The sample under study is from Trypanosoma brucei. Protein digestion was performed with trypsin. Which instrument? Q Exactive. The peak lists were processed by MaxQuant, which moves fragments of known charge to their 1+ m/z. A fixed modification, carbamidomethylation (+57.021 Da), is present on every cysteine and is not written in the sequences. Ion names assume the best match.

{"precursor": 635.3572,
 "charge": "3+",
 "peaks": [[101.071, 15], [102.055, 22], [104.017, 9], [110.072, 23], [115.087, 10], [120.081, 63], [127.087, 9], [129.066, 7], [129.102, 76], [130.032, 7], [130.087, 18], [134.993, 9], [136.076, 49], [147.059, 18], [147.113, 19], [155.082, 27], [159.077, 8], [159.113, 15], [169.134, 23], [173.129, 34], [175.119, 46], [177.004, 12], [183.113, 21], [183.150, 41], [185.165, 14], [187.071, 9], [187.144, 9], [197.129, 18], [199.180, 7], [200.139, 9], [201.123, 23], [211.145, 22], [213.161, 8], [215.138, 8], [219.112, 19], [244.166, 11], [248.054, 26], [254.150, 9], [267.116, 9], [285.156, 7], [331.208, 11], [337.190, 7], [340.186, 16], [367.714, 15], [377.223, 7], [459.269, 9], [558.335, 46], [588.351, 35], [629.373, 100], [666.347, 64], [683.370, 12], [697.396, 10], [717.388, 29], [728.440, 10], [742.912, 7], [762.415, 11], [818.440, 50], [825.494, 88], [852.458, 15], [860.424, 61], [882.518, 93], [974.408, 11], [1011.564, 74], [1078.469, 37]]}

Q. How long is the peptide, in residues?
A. 18 residues in total.

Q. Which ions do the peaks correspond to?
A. {"175.12": "y1 +R", "331.21": "y3 +GV", "459.27": "y4 +Q", "558.34": "y5 +V", "629.37": "y6 +A", "728.44": "y7 +V", "825.49": "y8 +P", "882.52": "y9 +G", "1011.56": "y10 +E", "683.37": "b6", "666.35": "b6-NH3", "762.42": "b7-H2O", "101.07": "a1", "254.15": "internal GPV", "285.16": "internal VQG", "340.19": "internal PIE", "102.06": "E immonium"}

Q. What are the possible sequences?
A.
  QEKPSIPIEGPVAVQGVR (near certain)

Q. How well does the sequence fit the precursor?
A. Error -1.5 ppm vs. calculated m/z 635.3582.

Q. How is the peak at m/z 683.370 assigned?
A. The signal at m/z 683.370 is annotated b6: the first 6 residues (QEKPSI), charge 1+.

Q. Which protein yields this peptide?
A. Uncharacterized protein (Tb03.48O8.610, Q582U4), residues 41 to 58.

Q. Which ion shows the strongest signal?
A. m/z 629.373 is due to y6, that is, the last 6 residues (AVQGVR), charge 1+.